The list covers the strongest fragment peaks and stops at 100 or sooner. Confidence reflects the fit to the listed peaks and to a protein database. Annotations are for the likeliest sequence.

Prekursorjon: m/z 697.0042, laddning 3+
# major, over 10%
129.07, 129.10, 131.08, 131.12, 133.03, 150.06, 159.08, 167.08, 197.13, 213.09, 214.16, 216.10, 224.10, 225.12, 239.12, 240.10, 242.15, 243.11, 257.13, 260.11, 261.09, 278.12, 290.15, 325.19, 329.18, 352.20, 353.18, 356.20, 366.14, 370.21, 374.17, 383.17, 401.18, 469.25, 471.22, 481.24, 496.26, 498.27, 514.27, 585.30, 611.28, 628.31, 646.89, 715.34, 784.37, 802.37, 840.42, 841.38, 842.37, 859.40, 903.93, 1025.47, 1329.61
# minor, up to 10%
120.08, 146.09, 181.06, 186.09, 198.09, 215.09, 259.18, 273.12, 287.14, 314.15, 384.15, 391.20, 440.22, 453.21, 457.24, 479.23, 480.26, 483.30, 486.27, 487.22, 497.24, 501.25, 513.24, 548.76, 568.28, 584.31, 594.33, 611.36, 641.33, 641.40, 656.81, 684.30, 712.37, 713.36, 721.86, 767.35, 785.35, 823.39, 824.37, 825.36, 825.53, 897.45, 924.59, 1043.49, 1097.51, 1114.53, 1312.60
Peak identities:
131.08,a2
150.06,y1
159.08,b2
186.09,internal AGG
198.09,b3-H2O
216.10,b3
243.11,internal GGQ
260.11,y2-H2O
261.09,y2-NH3
273.12,b4
278.12,y2
287.14,internal ASQ
314.15,internal AGGQ
329.18,internal SQL
356.20,internal QLN
370.21,internal QLQ
374.17,y3-NH3
383.17,b5-H2O
384.15,b5-NH3
391.20,y3
401.18,b5
457.24,internal SQLQ
471.22,internal PSASQ
483.30,internal LQQL
486.27,a6
496.26,b6-H2O
497.24,b6-NH3
498.27,internal QLQQ
501.25,y4-H2O
514.27,b6
584.31,internal PSASQL
611.28,b7-NH3
628.31,b7
715.34,b8
784.37,b9-H2O
785.35,b9-NH3
802.37,b9
841.38,b10-H2O
842.37,b10-NH3
859.40,b10
1025.47,b12-H2O
1043.49,b12
1114.53,b13
1329.61,b15
Hits:
* SAGGQLNSSGPSASQLQQLQM	0.99
Modifications: none; Theoretical neutral mass: 2087.9906 Da; Explained intensity: 56%; Bonds covered: 15 of 20; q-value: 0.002; Peptide ends: one end was not made by the enzyme; Order not fixed by the main ion series: S1-A2, P11-S12, S14-Q15, L16-Q18

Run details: The proteins were cleaved with trypsin. Precursors were fragmented using HCD; instrument: Orbitrap Exploris 480.